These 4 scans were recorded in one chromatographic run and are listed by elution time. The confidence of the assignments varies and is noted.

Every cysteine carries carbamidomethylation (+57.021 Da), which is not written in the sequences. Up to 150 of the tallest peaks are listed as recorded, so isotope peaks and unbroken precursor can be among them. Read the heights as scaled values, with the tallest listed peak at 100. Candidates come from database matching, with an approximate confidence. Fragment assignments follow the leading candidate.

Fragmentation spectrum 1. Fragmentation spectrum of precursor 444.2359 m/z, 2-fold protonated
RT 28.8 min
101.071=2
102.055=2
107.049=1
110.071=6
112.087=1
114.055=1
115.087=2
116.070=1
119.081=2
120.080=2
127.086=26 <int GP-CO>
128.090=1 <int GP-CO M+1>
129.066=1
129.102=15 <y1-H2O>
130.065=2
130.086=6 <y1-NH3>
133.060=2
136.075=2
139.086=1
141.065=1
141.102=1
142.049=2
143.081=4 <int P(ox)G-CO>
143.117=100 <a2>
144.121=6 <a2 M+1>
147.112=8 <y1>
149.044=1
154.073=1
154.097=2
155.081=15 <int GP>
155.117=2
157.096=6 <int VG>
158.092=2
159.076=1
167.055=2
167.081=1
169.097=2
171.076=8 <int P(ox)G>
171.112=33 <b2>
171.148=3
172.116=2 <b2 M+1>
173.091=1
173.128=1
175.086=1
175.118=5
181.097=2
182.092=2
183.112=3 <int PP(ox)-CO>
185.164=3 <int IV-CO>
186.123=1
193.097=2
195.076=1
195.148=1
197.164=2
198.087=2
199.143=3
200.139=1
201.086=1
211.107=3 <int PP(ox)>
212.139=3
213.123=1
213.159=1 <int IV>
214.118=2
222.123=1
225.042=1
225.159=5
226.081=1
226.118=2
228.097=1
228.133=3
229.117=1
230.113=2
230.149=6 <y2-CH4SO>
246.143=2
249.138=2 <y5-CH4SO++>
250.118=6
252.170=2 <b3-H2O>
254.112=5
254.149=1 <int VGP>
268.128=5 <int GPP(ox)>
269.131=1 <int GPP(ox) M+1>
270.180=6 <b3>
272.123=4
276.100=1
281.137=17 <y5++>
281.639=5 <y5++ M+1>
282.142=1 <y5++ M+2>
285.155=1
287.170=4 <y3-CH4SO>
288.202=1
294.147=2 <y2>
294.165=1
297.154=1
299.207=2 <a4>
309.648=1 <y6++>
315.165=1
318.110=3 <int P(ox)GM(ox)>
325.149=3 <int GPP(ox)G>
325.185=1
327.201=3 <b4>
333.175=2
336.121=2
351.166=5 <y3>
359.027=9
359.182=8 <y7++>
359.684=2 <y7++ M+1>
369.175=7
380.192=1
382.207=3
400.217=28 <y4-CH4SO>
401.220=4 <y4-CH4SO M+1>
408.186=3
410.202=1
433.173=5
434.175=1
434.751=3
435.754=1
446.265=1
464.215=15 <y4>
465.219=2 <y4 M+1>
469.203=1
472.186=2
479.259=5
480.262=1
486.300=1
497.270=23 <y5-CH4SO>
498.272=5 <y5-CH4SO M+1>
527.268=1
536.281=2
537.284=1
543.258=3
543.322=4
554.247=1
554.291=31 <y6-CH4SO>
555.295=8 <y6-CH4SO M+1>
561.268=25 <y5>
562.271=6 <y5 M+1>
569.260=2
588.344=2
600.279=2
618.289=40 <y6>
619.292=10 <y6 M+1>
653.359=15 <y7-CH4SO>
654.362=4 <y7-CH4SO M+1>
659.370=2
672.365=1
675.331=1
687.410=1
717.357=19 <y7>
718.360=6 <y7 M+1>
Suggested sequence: GIVGPP(ox)GM(ox)K
Reliability: favoured, 75%

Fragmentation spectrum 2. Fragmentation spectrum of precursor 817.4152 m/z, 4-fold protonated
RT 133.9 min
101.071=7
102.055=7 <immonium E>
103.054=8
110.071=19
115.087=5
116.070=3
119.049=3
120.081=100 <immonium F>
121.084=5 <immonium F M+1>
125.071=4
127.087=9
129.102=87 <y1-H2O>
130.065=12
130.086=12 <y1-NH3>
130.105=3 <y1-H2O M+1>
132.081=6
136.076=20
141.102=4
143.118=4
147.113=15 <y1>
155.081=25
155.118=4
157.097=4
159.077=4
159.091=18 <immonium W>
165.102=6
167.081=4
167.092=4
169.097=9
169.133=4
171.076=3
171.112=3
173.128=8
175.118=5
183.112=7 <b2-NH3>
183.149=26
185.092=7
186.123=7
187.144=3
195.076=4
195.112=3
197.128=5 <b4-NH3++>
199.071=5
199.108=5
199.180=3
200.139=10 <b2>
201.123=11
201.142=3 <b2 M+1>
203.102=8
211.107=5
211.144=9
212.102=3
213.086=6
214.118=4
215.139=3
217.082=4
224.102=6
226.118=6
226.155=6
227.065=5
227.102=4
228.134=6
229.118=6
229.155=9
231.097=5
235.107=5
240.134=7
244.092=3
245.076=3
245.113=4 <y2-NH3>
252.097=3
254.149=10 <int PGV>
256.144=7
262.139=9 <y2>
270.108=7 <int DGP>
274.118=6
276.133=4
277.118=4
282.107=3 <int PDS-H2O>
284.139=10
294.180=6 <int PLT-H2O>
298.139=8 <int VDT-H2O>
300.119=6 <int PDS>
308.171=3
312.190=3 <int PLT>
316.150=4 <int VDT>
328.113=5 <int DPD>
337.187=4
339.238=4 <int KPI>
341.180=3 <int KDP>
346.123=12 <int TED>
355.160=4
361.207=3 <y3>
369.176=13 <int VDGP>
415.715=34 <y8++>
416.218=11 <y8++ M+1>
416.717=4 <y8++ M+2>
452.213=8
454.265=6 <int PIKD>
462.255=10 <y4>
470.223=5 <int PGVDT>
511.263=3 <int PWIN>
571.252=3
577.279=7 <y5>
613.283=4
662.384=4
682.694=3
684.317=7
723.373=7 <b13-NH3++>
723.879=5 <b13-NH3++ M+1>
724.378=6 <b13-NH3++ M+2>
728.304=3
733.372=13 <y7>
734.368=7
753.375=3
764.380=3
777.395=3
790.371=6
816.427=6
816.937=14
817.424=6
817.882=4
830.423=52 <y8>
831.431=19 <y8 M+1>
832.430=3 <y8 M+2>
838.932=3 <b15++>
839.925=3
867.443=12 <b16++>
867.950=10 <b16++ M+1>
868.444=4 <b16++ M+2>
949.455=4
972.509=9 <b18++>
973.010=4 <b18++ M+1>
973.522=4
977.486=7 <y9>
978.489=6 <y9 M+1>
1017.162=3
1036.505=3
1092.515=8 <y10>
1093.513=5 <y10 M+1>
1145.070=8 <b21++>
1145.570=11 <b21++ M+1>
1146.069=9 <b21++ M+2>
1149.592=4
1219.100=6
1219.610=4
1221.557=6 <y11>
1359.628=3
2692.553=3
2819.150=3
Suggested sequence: AKPIKDPDSPWINVDGPLTEDFPGVDTVDK with an M+1 precursor
Reliability: probable, 90%

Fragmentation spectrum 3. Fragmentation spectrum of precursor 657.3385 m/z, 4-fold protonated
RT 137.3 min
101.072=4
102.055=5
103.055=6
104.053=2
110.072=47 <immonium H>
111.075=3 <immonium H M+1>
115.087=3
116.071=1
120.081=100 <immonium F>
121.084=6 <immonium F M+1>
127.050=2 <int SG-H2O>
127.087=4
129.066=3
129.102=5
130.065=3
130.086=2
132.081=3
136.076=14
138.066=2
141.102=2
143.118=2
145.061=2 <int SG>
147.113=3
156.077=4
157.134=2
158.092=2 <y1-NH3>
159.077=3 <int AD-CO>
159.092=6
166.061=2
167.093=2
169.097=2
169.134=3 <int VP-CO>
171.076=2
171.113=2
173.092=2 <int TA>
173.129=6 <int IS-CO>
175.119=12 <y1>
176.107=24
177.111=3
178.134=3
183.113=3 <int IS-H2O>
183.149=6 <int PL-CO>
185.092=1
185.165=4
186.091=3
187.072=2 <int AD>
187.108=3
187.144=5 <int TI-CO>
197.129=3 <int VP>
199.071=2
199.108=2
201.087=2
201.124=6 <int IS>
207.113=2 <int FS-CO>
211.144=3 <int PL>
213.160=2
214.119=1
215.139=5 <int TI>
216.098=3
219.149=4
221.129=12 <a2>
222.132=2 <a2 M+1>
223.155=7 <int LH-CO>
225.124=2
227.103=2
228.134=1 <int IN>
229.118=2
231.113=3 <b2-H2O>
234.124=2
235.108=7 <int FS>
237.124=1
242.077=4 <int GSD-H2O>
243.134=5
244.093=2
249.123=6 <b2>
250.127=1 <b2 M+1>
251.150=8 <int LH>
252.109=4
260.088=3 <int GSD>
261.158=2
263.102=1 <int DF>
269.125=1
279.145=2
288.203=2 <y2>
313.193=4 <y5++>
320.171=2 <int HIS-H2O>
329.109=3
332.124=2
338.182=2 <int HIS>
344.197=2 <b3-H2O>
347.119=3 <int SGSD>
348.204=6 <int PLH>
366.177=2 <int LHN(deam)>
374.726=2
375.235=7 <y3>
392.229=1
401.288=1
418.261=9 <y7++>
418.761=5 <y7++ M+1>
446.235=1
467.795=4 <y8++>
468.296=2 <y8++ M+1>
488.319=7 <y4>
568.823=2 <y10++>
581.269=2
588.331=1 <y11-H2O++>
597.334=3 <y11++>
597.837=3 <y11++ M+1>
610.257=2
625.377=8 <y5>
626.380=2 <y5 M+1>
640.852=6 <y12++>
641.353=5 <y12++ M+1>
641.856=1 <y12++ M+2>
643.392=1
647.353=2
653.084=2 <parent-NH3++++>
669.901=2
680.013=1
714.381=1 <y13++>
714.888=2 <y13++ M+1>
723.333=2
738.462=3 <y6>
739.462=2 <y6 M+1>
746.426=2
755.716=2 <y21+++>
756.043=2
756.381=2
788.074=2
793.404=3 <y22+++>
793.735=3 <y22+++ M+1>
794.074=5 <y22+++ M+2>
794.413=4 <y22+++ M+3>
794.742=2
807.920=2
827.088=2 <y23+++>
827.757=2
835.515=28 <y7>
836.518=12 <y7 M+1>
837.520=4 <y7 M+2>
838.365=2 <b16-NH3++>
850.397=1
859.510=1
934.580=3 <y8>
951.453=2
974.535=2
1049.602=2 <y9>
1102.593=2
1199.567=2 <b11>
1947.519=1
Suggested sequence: FTINLHN(deam)TAADFSGSDVPLHISIR
Reliability: uncertain, 50%
Also possible: FTIN(deam)LHNTAADFSGSDVPLHISIR (uncertain, 40%)
Localization is not certain.

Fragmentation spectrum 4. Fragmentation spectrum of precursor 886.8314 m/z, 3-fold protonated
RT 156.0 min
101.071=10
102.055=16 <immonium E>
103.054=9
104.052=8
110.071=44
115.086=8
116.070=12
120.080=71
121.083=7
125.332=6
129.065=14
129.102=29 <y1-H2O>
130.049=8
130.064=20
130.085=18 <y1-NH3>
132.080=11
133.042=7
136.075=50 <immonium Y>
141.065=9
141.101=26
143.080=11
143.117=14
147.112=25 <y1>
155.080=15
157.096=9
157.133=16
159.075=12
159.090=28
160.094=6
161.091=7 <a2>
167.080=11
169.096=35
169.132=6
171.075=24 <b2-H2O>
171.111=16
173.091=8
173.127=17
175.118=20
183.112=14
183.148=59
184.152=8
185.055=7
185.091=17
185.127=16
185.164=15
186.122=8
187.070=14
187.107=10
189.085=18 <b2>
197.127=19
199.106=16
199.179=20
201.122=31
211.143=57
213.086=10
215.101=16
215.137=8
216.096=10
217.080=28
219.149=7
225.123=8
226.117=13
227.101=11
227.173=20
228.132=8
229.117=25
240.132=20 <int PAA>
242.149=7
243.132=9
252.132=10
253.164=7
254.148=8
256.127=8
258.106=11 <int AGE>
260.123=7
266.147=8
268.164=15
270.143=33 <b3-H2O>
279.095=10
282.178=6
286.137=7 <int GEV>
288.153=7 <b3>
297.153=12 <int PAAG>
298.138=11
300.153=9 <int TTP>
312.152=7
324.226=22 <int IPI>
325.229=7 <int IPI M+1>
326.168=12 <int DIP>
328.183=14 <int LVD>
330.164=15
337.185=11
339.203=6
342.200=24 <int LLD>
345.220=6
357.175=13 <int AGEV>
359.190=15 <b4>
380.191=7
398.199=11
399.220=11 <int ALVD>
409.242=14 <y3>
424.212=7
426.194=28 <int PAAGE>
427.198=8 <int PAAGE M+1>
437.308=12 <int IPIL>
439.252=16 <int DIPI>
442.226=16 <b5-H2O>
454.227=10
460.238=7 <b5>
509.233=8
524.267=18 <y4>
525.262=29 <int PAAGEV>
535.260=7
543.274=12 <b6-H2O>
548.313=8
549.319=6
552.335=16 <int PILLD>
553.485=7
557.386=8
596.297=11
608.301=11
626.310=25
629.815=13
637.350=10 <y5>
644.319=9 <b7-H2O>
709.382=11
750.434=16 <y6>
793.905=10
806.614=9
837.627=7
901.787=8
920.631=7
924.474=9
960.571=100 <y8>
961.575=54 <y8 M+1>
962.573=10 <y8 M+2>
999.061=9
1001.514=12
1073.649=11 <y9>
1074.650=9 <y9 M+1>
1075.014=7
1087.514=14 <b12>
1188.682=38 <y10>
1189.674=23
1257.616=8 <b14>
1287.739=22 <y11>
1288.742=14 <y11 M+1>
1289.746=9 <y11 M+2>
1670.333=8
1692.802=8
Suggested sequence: STVATTTPAAGEVALVDIPILLDYVK with an M+1 precursor
Reliability: secure, 99%

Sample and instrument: The biological source of the sample is Brugia malayi. The study maps N-linked glycosylation sites across the proteome of the filarial parasite Brugia malayi at three host stages: adult female worms, adult male worms and microfilariae. Tryptic peptides were deglycosylated with PNGase F in 18O water, either without enrichment (total) or after Fbs1-GYR enrichment of N-glycopeptides. Each stage sample was a pooled lysate analysed in technical triplicate. The sample: material: microfilariae; time: microfilariae; treatment: PNGase F deglycosylation in 18O water; extract: total tryptic peptides (no enrichment). Proteolysis was carried out with trypsin. Mass spectrometer Q Exactive, fragmentation HCD.